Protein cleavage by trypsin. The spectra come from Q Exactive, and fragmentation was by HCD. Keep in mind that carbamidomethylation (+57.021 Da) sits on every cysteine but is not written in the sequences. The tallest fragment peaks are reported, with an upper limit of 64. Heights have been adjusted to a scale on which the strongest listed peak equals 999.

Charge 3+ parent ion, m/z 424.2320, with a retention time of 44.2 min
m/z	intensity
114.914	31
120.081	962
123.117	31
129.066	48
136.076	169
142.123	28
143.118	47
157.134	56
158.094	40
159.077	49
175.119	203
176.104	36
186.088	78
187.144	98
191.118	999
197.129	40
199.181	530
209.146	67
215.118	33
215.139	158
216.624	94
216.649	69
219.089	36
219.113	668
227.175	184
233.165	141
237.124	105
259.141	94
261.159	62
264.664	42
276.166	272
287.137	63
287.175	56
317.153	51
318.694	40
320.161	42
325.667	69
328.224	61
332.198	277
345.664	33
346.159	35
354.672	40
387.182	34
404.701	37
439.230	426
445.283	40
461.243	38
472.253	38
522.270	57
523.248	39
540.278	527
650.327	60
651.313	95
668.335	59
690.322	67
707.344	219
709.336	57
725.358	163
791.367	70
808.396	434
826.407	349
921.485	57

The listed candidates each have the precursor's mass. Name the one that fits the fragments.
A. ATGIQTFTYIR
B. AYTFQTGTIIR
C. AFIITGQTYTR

AFIITGQTYTR, listed as C. The b and y ions that match come to 1 for A, 1 for B and 10 for C.

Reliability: 99%
Peak labels:
120.081	imm. F
136.076	imm. Y
158.094	y1-NH3
159.077	TG internal
175.119	y1
186.088	GQ internal
187.144	IT-CO internal
191.118	a2
197.129	IT-H2O internal
199.181	II-CO internal
215.139	IT internal
219.113	b2
227.175	II internal
233.165	FI-CO internal
259.141	y2-NH3
261.159	FI internal
276.166	y2
287.137	TGQ internal
325.667	y5-H2O++
328.224	IIT internal
332.198	b3
354.672	y6-NH3++
404.701	y7-H2O++
439.230	y3
445.283	b4
461.243	y8-H2O++
522.270	y4-H2O
523.248	y4-NH3
540.278	y4
650.327	y5-H2O
651.313	y5-NH3
668.335	y5
707.344	y6-H2O
725.358	y6
808.396	y7-H2O
826.407	y7
921.485	y8-H2O